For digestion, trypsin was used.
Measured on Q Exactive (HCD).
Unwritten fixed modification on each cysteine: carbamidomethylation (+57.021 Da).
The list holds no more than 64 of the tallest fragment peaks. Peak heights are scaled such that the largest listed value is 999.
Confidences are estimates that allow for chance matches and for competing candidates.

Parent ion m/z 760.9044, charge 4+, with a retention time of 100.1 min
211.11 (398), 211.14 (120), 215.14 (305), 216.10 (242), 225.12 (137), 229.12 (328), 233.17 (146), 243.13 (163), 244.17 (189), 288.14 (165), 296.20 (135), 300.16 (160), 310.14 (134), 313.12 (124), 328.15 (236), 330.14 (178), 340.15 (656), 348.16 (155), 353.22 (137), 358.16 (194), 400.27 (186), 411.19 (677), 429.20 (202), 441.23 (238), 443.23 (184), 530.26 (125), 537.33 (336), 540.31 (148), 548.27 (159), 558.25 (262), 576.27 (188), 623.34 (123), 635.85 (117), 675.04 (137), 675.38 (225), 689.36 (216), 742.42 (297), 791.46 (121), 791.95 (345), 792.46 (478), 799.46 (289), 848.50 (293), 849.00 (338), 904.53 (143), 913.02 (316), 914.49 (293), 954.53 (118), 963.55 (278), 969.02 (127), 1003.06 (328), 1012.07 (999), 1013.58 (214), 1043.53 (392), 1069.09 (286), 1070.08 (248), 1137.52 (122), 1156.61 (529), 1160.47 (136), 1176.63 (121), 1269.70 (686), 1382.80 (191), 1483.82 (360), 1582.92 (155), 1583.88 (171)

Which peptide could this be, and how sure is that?
1. EVEAFLSQNPTEIVTIIIEDYVHRPK, firm

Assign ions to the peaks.
211.11: b2-H2O, 215.14: int(TI), 216.10: int(SQ), 225.12: int(EI-H2O), 229.12: b2, 243.13: int(EI), 244.17: y2, 300.16: int(VEA), 310.14: int(PTE-H2O), 328.15: int(PTE), 330.14: int(SQN), 340.15: b3-H2O, 348.16: int(EAF), 358.16: b3, 400.27: y3, 411.19: b4-H2O, 429.20: b4, 441.23: int(PTEI), 443.23: int(LSQN), 537.33: y4, 540.31: int(PTEIV), 548.27: a5, 558.25: b5-H2O, 576.27: b5, 675.04: y17+++, 675.38: y17+++ isotope, 689.36: b6, 742.42: y12++, 791.95: y13++, 792.46: y13++ isotope, 799.46: y6, 848.50: y14++, 849.00: y14++ isotope, 913.02: y15++, 914.49: y7, 954.53: y16-H2O++, 963.55: y16++, 1003.06: y17-H2O++, 1012.07: y17++, 1043.53: y8, 1069.09: y18++, 1156.61: y9, 1176.63: y20++, 1269.70: y10, 1382.80: y11, 1483.82: y12, 1582.92: y13

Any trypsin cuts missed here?
Count: 0.